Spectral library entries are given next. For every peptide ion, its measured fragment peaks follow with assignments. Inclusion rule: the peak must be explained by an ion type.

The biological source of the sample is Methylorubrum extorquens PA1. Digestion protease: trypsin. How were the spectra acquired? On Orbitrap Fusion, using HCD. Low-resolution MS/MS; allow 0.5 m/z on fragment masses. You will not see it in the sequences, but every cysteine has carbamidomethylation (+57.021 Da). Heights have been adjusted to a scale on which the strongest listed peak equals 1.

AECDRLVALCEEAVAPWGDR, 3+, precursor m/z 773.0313
• (201.13 0.20) b2
• (267.16 0.37) y4 2+
• (290.09 0.22) y2
• (595.06 0.21) b10 2+
• (630.29 1.00) y5
• (631.31 0.39) y5 iso1
• (701.42 0.86) y6
• (702.44 0.30) y6 iso1
• (745.42 0.26) b6
• (800.49 0.52) y7
• (801.63 0.28) y7 iso1
• (844.59 0.36) b15 2+ or b7
• (871.39 0.36) y8
• (915.59 0.31) b8
• (1028.62 0.63) b9
• (1029.53 0.37) b9 iso1
• (1129.71 0.32) y10
Match probability: 0.99

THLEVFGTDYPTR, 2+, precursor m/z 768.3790
• (136.13 0.22) imm. Y
• (211.21 0.22) a2
• (239.09 1.00) b2
• (334.13 0.24) b3-H2O
• (352.27 0.56) b3
• (373.19 0.24) y3
• (481.22 0.54) b4
• (536.23 0.62) y4
• (537.28 0.24) y4 iso1
• (759.68 0.31) p-H2O 2+
• (809.43 0.52) y7
• (956.56 0.53) y8
• (1055.67 0.24) y9
• (1184.65 0.52) y10
• (1185.68 0.21) y10 iso1
• (1297.86 0.94) y11
• (1298.81 0.29) y11 iso1
Match probability: 0.99

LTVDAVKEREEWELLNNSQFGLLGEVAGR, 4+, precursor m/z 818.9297
• (120.12 0.17) imm. F
• (187.13 0.07) a2
• (232.15 0.11) y2
• (303.22 0.10) y3
• (402.23 0.15) y4
• (531.27 0.12) y5
• (588.33 1.00) y6
• (589.43 0.24) y6 iso1
• (701.42 0.37) y7
• (702.41 0.19) y7 iso1
• (709.99 0.30) b18 3+
• (801.63 0.17) b20 3+
• (850.20 0.20) b14 2+
• (871.60 0.27) y9
• (872.56 0.09) y9 iso1
• (906.75 0.22) b15 2+
• (963.77 0.14) b16 2+
• (1018.57 0.10) y10
• (1055.40 0.08) b18-H2O 2+ or b18-NH3 2+
• (1119.31 0.07) b19-H2O 2+
• (1128.02 0.11) b19 2+
• (1230.48 0.18) b21 2+
• (1287.11 0.06) b22 2+
Match probability: 0.99